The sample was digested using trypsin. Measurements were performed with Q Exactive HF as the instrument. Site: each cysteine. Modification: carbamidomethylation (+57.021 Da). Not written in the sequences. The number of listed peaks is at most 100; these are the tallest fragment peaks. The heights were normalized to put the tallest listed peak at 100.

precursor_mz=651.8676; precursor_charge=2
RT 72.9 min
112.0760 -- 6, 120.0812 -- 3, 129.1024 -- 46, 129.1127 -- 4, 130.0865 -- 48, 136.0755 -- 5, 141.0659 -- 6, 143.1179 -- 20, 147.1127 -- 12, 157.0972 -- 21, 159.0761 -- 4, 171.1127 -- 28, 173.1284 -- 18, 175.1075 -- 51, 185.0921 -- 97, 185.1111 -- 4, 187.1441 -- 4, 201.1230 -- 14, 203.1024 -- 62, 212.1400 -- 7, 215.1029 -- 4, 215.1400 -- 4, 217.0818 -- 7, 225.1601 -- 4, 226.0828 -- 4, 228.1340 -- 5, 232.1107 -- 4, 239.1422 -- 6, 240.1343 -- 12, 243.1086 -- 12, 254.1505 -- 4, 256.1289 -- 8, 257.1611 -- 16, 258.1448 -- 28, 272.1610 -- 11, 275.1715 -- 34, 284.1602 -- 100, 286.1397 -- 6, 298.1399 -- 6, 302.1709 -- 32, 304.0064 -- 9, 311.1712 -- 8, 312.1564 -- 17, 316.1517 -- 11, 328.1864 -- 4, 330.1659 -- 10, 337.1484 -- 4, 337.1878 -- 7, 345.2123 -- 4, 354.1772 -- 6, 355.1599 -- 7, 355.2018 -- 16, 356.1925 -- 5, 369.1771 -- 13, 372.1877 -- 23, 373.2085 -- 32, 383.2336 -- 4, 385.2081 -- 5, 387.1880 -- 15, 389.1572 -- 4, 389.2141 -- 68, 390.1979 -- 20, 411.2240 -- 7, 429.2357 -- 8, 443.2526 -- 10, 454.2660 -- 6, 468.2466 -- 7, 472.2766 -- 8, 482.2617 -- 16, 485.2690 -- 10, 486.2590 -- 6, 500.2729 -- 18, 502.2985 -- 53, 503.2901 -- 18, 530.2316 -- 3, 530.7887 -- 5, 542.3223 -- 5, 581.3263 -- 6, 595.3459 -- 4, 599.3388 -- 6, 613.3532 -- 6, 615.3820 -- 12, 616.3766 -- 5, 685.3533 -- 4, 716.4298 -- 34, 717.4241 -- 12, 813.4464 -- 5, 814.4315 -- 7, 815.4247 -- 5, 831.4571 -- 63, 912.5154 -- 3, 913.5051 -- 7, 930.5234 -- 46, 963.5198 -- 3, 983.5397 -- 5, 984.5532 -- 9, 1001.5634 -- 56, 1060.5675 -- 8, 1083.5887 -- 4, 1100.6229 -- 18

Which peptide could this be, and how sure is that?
{"TTVAVDTIINQK": "99%"}

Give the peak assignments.
* 147.11 = y1
* 275.17 = y2
* 389.21 = y3
* 502.30 = y4
* 615.38 = y5
* 716.43 = y6
* 831.46 = y7
* 930.52 = y8
* 1001.56 = y9
* 1100.62 = y10
* 203.10 = b2
* 302.17 = b3
* 373.21 = b4
* 472.28 = b5
* 129.10 = y1-H2O
* 130.09 = y1-NH3
* 257.16 = y2-H2O
* 258.14 = y2-NH3
* 372.19 = y3-NH3
* 485.27 = y4-NH3
* 813.45 = y7-H2O
* 814.43 = y7-NH3
* 912.52 = y8-H2O
* 913.51 = y8-NH3
* 185.09 = b2-H2O
* 284.16 = b3-H2O
* 454.27 = b5-H2O
* 175.11 = a2
* 345.21 = a4
* 143.12 = VA-CO internal
* 171.11 = VA internal
* 173.13 = TV-CO internal
* 187.14 = TI-CO internal
* 201.12 = TV internal
* 215.10 = VD internal
* 215.14 = TI internal
* 217.08 = DT internal
* 228.13 = IN internal
* 243.11 = NQ internal
* 254.15 = TVA-H2O internal
* 272.16 = TVA internal
* 286.14 = AVD internal
* 298.14 = VDT-H2O internal
* 312.16 = DTI-H2O internal
* 316.15 = VDT internal
* 330.17 = DTI internal
* 356.19 = INQ internal
* 385.21 = VAVD internal
* 387.19 = AVDT internal
* 429.24 = VDTI internal
* 443.25 = DTII internal

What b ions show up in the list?
b2, b3, b4 and b5.

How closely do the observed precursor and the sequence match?
The theoretical value, m/z 651.8668, yields a relative error of +1.2 ppm.

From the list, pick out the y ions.
y1, y2, y3, y4, y5, y6, y7, y8, y9 and y10.